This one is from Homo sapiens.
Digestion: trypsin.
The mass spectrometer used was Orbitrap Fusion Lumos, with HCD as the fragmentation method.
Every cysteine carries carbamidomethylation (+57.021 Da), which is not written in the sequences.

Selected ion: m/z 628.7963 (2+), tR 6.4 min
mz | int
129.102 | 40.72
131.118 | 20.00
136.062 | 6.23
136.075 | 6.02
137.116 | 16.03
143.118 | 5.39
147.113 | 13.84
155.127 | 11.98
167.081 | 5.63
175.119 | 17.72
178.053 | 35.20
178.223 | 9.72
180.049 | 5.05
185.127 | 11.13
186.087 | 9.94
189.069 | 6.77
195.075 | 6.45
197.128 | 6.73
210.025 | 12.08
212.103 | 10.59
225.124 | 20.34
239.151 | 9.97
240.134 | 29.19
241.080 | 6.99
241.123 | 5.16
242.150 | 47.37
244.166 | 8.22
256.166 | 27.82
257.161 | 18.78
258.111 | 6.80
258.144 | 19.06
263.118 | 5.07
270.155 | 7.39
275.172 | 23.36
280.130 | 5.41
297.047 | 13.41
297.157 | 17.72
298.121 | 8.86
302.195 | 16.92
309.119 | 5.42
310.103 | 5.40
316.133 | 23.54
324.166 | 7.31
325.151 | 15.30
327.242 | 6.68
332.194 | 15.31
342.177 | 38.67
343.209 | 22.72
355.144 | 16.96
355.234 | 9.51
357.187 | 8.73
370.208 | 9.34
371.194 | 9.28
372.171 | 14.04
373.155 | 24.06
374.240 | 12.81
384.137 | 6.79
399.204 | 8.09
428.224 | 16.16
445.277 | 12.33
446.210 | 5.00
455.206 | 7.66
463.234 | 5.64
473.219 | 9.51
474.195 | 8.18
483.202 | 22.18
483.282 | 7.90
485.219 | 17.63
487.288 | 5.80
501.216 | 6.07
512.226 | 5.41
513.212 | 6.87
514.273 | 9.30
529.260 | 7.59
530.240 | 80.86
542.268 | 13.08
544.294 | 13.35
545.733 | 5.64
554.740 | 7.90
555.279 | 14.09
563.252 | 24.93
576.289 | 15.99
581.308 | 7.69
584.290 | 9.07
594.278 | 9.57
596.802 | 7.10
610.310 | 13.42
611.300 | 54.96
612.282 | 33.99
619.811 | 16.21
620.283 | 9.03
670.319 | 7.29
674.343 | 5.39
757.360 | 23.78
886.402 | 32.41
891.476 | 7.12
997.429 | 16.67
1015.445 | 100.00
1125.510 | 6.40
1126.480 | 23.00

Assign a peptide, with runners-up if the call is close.
LQEESQNASDK[Label:13C(6)15N(2)], probability 99%

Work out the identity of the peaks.
y1-H2O = 137.116 | y1 = 155.127 | b2-NH3 = 225.124 | b2 = 242.150 | y2 = 270.155 | y3 = 357.187 | b3 = 371.194 | y4 = 428.224 | y5 = 542.268 | y10-H2O^2 = 563.252 | precursor-NH3^2 = 620.283 | y7 = 757.360 | y8 = 886.402 | y9-H2O = 997.429 | y9 = 1015.445 | y10-NH3 = 1126.480